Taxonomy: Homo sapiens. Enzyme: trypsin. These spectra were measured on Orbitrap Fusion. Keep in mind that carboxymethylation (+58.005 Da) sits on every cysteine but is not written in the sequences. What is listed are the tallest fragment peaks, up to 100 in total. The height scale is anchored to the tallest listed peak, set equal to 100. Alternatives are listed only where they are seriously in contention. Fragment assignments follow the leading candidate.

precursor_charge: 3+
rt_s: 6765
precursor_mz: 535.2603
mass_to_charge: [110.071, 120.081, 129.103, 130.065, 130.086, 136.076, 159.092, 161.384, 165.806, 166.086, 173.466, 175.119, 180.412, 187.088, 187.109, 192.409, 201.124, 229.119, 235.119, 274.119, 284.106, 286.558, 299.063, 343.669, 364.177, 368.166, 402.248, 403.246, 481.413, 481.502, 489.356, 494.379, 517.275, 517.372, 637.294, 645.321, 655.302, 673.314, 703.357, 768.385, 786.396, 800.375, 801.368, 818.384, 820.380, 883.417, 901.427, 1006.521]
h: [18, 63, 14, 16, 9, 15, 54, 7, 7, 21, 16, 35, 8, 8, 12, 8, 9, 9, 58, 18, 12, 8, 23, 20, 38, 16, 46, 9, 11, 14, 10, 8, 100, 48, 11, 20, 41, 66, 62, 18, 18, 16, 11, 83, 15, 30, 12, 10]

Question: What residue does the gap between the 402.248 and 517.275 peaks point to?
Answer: The difference is 115.027, which corresponds to aspartate (D), residue mass 115.027.

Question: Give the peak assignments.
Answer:
imm. H	110.071
imm. F	120.081
imm. W	159.092
y1	175.119
internal ID-CO	201.124
internal ID	229.119
b2	235.119
y5-NH3++	343.669
b3-H2O	364.177
y3	402.248
y4	517.275
a6	645.321
b6-H2O	655.302
b6	673.314
y5	703.357
b7-H2O	768.385
b7	786.396
y6-H2O	800.375
y6-NH3	801.368
y6	818.384
b8-H2O	883.417
b8	901.427

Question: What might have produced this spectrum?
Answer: HPFFSGIDWDNIR - 0.99

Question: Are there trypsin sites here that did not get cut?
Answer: The peptide contains none.

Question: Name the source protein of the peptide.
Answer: Serine/threonine-protein kinase MRCK alpha (CDC42BPA, Q5VT25), residues 340 to 352.

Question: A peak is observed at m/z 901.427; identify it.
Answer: That peak, m/z 901.427, is b8: the first 8 residues (HPFFSGID), charge 1+.

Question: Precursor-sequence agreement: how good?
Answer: Calculation gives m/z 535.2599, hence an error of +0.7 ppm.